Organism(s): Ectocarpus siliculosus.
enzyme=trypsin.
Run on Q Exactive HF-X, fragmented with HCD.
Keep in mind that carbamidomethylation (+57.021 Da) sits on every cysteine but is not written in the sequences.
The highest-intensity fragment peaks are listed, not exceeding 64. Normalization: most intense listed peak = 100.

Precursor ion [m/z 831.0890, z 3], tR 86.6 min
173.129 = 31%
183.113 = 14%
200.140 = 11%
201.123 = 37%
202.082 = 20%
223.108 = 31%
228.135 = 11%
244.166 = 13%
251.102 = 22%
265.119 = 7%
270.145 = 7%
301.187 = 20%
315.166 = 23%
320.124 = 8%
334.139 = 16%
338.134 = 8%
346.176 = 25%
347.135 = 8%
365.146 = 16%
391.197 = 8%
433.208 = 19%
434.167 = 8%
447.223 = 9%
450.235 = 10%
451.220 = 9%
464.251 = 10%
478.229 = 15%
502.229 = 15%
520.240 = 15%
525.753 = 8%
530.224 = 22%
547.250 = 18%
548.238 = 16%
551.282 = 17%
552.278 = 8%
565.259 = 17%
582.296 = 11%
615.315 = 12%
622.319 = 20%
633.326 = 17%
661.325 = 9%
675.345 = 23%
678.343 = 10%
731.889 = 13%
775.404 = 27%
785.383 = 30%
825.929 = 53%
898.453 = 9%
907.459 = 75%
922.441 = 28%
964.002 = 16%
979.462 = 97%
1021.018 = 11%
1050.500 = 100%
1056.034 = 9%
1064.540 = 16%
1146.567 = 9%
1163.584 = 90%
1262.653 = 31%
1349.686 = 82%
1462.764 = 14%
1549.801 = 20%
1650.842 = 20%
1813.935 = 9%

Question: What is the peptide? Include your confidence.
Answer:
  LSYSNLYTSISVLAGHYASYGPK (confidence 99%)

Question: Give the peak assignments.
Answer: 173.129 a2 | 183.113 b2-H2O | 200.140 int. NL-CO | 201.123 b2 | 202.082 int. SN | 223.108 int. SY-CO | 228.135 int. NL | 244.166 y2 | 251.102 int. SY | 265.119 int. YT | 301.187 y3 | 315.166 int. SNL | 320.124 int. SYS-H2O | 338.134 int. SYS | 346.176 b3-H2O | 347.135 int. YSN-H2O | 365.146 int. YSN | 391.197 int. NLY | 433.208 b4-H2O | 447.223 y4-NH3 | 451.220 b4 | 464.251 y4 | 478.229 int. YSNL | 525.753 y10²⁺ | 547.250 b5-H2O | 548.238 b5-NH3 | 551.282 y5 | 565.259 b5 | 582.296 y11²⁺ | 622.319 y6 | 661.325 b6-NH3 | 675.345 y13²⁺ | 678.343 b6 | 731.889 y14²⁺ | 775.404 y15²⁺ | 785.383 y7 | 825.929 y16²⁺ | 898.453 y17-H2O²⁺ | 907.459 y17²⁺ | 922.441 y8 | 964.002 y18²⁺ | 979.462 y9 | 1021.018 y19²⁺ | 1050.500 y10 | 1056.034 y20-NH3²⁺ | 1064.540 y20²⁺ | 1146.567 y11-NH3 | 1163.584 y11 | 1262.653 y12 | 1349.686 y13 | 1462.764 y14 | 1549.801 y15 | 1650.842 y16

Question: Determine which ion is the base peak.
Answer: The identity of the m/z 1050.500 peak is y10: the last 10 residues (AGHYASYGPK), charge 1+.